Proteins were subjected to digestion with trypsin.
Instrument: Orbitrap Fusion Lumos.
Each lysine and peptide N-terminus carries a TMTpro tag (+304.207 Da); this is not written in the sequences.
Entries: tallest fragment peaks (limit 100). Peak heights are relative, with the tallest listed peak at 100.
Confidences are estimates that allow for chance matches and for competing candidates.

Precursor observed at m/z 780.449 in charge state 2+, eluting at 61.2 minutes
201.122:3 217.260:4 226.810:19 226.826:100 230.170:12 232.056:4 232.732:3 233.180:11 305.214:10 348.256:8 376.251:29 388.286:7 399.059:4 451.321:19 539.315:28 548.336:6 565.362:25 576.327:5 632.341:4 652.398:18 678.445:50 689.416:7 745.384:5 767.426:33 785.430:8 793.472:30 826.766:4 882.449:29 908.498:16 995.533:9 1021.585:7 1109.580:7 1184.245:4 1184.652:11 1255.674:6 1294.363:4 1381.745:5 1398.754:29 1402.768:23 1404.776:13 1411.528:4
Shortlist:
1) AYIDN(+0.98)LNK | probable, 85%
2) AYLDN(+0.98)LNK | unlikely, 10%
Modifications: deamidation on N5
Theoretical neutral mass: 1558.8852 Da
Species: Bdellovibrio bacteriovorus
Explained peaks for the leading candidate:
y3 678.45
b4 767.43
y4 793.47
b5 882.45
b1 376.25
b2 539.32
y2 565.36
y1 451.32
b3 652.40
y5 908.50
y7 1184.65
tag ion 305.21
b6 995.53
a1 348.26
b7 1109.58
y6 1021.59
y2-NH3 548.34